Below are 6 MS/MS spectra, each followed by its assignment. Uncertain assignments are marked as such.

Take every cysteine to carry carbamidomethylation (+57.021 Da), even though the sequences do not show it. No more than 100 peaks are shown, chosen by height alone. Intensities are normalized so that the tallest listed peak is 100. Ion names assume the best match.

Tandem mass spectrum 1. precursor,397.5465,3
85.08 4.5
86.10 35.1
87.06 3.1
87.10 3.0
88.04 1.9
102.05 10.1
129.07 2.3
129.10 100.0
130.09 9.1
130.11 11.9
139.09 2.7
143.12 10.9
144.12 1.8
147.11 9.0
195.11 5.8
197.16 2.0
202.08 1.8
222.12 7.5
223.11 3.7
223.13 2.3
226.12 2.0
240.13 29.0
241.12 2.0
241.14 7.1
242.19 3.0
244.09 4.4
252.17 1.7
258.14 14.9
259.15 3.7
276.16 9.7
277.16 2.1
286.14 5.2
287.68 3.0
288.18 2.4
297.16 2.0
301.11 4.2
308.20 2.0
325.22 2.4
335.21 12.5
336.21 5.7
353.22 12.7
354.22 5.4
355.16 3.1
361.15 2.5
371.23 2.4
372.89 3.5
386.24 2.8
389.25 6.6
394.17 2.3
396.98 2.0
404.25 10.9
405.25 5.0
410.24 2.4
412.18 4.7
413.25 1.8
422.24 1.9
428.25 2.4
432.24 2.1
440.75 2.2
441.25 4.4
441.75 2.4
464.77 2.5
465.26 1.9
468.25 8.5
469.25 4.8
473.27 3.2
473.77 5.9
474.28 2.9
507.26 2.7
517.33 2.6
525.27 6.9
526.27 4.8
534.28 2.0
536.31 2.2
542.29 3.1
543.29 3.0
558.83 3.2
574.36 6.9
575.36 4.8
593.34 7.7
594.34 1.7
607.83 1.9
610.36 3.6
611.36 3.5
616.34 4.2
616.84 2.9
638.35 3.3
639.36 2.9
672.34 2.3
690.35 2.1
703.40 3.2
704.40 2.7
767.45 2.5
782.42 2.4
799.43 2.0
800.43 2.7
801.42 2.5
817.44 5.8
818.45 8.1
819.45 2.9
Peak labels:
147.11,y1
276.16,y2
404.25,y3
410.24,y7++
129.10,y1-H2O
130.09,y1-NH3
258.14,y2-H2O
386.24,y3-H2O
473.27,y4-H2O
240.13,b2-NH3
355.16,b3-NH3
86.10,imm. L/I
87.06,imm. N
102.05,imm. E
87.10,imm. L/I iso1
130.11,y1-H2O iso1
241.14,b2-NH3 iso1
259.15,y2-H2O iso1
277.16,y2 iso1
405.25,y3 iso1
Candidate: KQN[+0.9840]TNLSKEK
Estimated confidence: 45%
Also possible: KQ[+0.9840]NTNLSKEK (40%)

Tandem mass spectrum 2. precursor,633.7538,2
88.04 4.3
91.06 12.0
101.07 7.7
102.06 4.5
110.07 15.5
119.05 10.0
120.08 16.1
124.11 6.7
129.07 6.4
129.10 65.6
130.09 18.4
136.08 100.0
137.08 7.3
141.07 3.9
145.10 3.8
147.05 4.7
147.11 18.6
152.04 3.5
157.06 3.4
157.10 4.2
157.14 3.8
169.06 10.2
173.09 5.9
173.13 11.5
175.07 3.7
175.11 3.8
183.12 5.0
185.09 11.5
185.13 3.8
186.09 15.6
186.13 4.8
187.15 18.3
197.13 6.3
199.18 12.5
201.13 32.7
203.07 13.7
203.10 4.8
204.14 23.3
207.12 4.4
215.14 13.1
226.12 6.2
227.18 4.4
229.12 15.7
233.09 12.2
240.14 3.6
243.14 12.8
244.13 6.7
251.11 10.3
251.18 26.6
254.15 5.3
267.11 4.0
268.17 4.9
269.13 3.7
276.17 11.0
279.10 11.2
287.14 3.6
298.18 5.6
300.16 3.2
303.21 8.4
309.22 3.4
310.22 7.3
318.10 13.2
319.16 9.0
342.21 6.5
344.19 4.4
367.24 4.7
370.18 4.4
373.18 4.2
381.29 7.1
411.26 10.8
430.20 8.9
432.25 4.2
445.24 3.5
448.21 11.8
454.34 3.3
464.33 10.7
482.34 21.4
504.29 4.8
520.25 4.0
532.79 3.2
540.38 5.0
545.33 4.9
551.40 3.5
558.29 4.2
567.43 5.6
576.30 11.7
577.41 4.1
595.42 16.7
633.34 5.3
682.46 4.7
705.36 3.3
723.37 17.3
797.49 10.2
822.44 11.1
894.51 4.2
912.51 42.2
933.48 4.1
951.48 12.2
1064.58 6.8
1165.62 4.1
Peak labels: no assignments
Candidate: unknown

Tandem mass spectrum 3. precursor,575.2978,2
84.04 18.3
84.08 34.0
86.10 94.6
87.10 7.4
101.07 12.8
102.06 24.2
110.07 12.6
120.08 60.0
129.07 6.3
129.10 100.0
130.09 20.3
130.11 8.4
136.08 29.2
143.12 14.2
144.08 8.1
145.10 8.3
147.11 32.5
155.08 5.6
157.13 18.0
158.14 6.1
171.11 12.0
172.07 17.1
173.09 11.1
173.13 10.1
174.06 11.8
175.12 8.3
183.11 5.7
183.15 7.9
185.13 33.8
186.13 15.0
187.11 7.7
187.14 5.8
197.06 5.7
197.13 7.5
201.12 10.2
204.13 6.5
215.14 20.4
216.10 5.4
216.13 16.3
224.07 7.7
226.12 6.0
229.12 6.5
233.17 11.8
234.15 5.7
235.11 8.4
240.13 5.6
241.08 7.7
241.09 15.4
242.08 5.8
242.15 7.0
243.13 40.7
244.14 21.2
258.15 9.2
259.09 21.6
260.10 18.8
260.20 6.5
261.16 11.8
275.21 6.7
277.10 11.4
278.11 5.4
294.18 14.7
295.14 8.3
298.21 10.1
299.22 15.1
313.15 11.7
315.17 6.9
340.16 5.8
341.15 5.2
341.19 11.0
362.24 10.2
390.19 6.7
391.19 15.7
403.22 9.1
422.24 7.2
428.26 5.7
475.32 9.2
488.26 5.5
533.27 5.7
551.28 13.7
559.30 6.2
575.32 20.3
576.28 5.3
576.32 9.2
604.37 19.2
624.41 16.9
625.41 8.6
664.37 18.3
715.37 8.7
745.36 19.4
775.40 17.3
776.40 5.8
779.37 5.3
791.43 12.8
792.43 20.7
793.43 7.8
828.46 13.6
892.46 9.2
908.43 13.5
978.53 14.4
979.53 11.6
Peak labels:
147.11,y1
294.18,y2
422.24,y3
551.28,y4
664.37,y5
792.43,y6
978.53,y8
259.09,b2
129.10,y1-H2O
130.09,y1-NH3
533.27,y4-H2O
775.40,y6-NH3
241.08,b2-H2O
315.17,internal SVQ
428.26,internal SVQI
84.04,imm. E-H2O
84.08,imm. K-NH3
86.10,imm. L/I
101.07,imm. Q
102.06,imm. E
120.08,imm. F
87.10,imm. L/I iso1
130.11,y1-H2O iso1
776.40,y6-NH3 iso1
793.43,y6 iso1
979.53,y8 iso1
Candidate: [+42.0106]-Q[+0.9840]SVQIEQFK
Estimated confidence: 90%

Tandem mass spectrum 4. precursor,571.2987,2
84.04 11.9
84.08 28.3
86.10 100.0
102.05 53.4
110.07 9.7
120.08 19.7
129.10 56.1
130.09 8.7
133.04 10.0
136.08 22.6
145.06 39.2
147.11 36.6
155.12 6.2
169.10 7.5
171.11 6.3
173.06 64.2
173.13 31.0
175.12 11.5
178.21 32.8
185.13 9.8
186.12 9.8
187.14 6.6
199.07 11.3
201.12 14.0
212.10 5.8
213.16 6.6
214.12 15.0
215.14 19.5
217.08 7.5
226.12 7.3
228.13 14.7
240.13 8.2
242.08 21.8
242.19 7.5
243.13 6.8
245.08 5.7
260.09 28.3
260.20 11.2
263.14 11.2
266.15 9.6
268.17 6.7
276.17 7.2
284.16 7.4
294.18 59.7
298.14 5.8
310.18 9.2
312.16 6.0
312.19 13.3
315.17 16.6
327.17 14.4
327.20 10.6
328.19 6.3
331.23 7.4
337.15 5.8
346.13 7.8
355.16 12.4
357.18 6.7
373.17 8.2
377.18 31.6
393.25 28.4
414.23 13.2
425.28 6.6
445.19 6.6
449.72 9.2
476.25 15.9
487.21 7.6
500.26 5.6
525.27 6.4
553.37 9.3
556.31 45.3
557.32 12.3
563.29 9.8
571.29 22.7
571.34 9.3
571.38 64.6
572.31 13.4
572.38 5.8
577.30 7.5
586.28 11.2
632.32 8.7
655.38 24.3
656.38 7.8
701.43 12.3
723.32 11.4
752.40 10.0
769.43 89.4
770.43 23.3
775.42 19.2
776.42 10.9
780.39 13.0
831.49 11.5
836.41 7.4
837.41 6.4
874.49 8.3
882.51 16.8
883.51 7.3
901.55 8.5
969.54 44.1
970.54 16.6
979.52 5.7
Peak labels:
147.11,y1
294.18,y2
393.25,y3
556.31,y4
655.38,y5
769.43,y6
882.51,y7
969.54,y8
129.10,y1-H2O
130.09,y1-NH3
276.17,y2-H2O
752.40,y6-NH3
315.17,internal SIN
327.20,internal INV
377.18,internal NVY
414.23,internal SINV
476.25,internal NVYV
84.04,imm. E-H2O
84.08,imm. K-NH3
86.10,imm. L/I
102.05,imm. E
120.08,imm. F
136.08,imm. Y
557.32,y4 iso1
656.38,y5 iso1
770.43,y6 iso1
883.51,y7 iso1
970.54,y8 iso1
Candidate: [+42.0106]-ESINVYVFK picked at isotope +1
Estimated confidence: 90%

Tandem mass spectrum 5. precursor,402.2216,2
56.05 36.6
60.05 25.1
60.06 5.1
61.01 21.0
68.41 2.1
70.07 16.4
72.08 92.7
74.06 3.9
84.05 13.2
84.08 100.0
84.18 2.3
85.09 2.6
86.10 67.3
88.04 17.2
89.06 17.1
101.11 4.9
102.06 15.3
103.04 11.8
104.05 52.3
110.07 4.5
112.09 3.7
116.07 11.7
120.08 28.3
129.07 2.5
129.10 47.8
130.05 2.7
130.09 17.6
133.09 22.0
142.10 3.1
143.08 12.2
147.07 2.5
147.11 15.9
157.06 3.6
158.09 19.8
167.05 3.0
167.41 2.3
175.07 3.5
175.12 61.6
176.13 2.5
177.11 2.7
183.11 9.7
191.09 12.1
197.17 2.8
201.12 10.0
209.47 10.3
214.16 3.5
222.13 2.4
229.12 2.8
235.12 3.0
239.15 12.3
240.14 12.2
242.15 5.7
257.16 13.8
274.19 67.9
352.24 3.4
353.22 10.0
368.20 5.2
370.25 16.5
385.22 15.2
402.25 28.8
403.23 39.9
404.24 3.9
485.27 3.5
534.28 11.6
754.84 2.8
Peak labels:
257.16,b2
370.25,b3
485.27,b4
88.04,y1-H2O
239.15,b2-H2O
240.14,b2-NH3
352.24,b3-H2O
353.22,b3-NH3
60.05,imm. S
72.08,imm. V
84.05,imm. Q-NH3
84.08,imm. K-NH3
86.10,imm. L/I
101.11,imm. K
85.09,imm. K-NH3 iso1
Candidate: QKLN[+0.9840]NVS
Estimated confidence: 65%
Also possible: QKLNN[+0.9840]VS (25%); QKLNNVS picked at isotope +1 (5%)

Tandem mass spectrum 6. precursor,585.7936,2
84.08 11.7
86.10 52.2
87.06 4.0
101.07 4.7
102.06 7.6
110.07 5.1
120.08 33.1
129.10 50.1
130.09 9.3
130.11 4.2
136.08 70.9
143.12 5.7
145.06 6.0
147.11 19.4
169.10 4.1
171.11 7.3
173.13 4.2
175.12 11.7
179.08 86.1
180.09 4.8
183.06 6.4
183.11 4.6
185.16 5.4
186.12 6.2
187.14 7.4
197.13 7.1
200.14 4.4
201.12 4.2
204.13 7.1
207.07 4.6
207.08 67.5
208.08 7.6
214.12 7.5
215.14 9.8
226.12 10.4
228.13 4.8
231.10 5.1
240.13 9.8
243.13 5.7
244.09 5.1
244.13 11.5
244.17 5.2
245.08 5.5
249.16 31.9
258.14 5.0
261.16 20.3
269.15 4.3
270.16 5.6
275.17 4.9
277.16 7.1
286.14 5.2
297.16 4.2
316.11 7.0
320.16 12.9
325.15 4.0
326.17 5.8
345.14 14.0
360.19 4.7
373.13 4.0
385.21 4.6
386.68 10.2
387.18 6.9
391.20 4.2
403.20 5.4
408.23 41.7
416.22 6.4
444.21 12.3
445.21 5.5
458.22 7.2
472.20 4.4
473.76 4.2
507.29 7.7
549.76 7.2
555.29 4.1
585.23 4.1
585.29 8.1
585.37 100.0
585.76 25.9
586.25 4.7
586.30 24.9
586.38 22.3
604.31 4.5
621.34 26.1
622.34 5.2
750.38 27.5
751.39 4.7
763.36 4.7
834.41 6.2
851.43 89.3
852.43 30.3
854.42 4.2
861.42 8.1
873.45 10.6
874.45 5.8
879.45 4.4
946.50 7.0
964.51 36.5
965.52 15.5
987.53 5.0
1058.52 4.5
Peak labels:
147.11,y1
261.16,y2
408.23,y3
507.29,y4
621.34,y5
750.38,y6
851.43,y7
964.51,y8
129.10,y1-H2O
130.09,y1-NH3
244.13,y2-NH3
391.20,y3-NH3
604.31,y5-NH3
834.41,y7-NH3
946.50,y8-H2O
473.76,y8-H2O++
186.12,internal NV-CO
187.14,internal LT-CO
197.13,internal LT-H2O
214.12,internal NV
215.14,internal LT
231.10,internal TE
244.09,internal EN
345.14,internal TEN
444.21,internal TENV
458.22,internal LTEN
84.08,imm. K-NH3
86.10,imm. L/I
87.06,imm. N
102.06,imm. E
120.08,imm. F
136.08,imm. Y
130.11,y1-H2O iso1
445.21,internal TENV iso1
622.34,y5 iso1
751.39,y6 iso1
852.43,y7 iso1
965.52,y8 iso1
Candidate: [+42.0106]-YLTENVFNK picked at isotope +1
Estimated confidence: 90%

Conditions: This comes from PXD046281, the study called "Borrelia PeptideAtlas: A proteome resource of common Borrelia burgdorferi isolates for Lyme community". This one is from Borreliella burgdorferi.